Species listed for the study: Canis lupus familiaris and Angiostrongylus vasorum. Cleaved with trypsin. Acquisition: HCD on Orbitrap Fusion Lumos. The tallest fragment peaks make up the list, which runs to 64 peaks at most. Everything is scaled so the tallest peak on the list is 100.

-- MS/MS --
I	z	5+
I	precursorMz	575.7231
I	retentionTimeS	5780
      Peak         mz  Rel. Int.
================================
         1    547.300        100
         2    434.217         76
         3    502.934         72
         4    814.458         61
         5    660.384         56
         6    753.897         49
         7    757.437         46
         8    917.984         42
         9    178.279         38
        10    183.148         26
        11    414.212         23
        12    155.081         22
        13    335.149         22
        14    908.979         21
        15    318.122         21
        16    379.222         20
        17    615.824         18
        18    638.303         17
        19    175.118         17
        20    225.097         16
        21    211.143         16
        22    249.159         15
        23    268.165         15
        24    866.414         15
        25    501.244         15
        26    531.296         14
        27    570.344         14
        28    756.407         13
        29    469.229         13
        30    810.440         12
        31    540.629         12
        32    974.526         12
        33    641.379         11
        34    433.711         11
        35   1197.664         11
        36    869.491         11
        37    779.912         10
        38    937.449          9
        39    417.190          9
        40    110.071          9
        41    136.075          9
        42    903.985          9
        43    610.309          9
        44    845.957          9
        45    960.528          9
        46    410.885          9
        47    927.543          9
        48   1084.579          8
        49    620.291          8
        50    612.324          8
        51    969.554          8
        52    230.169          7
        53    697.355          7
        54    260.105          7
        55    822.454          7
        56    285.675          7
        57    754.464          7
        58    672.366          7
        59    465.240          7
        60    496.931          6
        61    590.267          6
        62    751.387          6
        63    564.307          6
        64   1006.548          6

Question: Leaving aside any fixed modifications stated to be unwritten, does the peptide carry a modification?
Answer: Yep: a TMT 6/10/11-plex tag on K10 and carbamidomethylation on C23.

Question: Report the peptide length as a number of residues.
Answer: 24 residues.

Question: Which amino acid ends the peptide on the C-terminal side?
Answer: Arginine (R)

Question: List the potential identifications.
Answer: IYHSHIDAPK[TMT6plex]DIASGLIGPLIVC[Carbamidomethyl]R, 0.99

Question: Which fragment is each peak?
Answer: 175.118 = y1 | 335.149 = y2 | 434.217 = y3 | 547.300 = y4 | 660.384 = y5 | 757.437 = y6 | 379.222 = y6(2+) | 814.458 = y7 | 927.543 = y8 | 414.212 = b3 | 501.244 = b4 | 638.303 = b5 | 751.387 = b6 | 866.414 = b7 | 433.711 = b7(2+) | 937.449 = b8 | 469.229 = b8(2+) | 753.897 = b11(2+) | 502.934 = b11(3+) | 810.440 = b12(2+) | 540.629 = b12(3+) | 845.957 = b13(2+) | 564.307 = b13(3+) | 917.984 = b15(2+) | 612.324 = b15(3+) | 974.526 = b16(2+) | 318.122 = y2-NH3 | 417.190 = y3-NH3 | 620.291 = b5-H2O | 908.979 = b15-H2O(2+) | 249.159 = a2 | 610.309 = a5 | 155.081 = int. GP | 183.148 = int. PL-CO | 211.143 = int. PL | 225.097 = int. HS | 260.105 = int. VC[Carbamidomethyl] | 268.165 = int. IGP | 570.344 = int. PK[TMT6plex]D | 641.379 = int. DAPK[TMT6plex] | 754.464 = int. PK[TMT6plex]DIA | 110.071 = imm. H | 136.075 = imm. Y | 230.169 = tag ion

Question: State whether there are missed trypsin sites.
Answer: 1: after K10.